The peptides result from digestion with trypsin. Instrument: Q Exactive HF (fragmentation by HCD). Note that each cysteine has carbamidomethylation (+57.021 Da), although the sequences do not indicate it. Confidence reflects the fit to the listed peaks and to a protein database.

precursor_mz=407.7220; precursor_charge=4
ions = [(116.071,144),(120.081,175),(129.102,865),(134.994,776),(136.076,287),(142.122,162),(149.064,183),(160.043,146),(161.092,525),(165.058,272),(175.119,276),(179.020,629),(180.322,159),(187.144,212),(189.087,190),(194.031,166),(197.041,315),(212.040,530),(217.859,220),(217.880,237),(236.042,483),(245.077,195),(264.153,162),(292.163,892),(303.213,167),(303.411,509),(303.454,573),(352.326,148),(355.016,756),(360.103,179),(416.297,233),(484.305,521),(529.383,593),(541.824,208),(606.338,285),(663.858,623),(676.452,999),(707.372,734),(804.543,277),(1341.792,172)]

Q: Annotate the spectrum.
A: y1 +R = 175.12, y2 +K = 303.21, y3 +I = 416.30, y4 +L = 529.38, y5 +F = 676.45, y6 +K = 804.54, y7++ +Y = 484.31, y8++ +D = 541.82, y9++ +E = 606.34, y10++ +D = 663.86, y11++ +S = 707.37, a2 = 187.14, internal DED = 360.10, imm. F = 120.08, imm. Y = 136.08

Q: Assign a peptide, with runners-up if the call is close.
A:
#1 ITSDEDYKFLIKR (high, 99%)

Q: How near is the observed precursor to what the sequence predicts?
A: The expected m/z is 407.7227, making the error -1.7 ppm.